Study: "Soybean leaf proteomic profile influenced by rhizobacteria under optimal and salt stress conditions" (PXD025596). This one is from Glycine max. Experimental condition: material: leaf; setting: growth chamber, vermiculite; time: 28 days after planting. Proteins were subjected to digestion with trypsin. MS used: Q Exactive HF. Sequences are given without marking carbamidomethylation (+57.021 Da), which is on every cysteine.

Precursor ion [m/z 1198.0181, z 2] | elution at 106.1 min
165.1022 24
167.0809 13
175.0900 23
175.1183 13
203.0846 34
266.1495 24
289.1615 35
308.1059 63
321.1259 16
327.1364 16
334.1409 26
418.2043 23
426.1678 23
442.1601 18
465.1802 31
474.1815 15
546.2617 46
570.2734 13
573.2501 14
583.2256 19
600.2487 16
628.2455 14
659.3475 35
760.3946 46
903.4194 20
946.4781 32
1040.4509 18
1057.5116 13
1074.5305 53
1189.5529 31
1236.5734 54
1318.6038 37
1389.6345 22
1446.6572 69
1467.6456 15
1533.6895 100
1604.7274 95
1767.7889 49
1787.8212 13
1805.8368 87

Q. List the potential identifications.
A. MAFDYYASGAEDQWTLQENR
Confidence: secure

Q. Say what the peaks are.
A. 175.1183 -> y1 | 289.1615 -> y2 | 418.2043 -> y3 | 546.2617 -> y4 | 659.3475 -> y5 | 760.3946 -> y6 | 946.4781 -> y7 | 1074.5305 -> y8 | 1189.5529 -> y9 | 1318.6038 -> y10 | 1389.6345 -> y11 | 1446.6572 -> y12 | 1533.6895 -> y13 | 1604.7274 -> y14 | 1767.7889 -> y15 | 203.0846 -> b2 | 465.1802 -> b4 | 628.2455 -> b5 | 1057.5116 -> y8-NH3 | 175.0900 -> a2 | 600.2487 -> a5 | 327.1364 -> internal YY | 334.1409 -> internal AFD | 426.1678 -> internal FDY | 442.1601 -> internal DYY
Likely also present: FCPSVPGALCAPVGTFEDADGTK (2+, m/z 1198.55): 308.1059 -> b2 | 1040.4509 -> y10 | 1236.5734 -> y12 | 1467.6456 -> y14 | 1805.8368 -> y18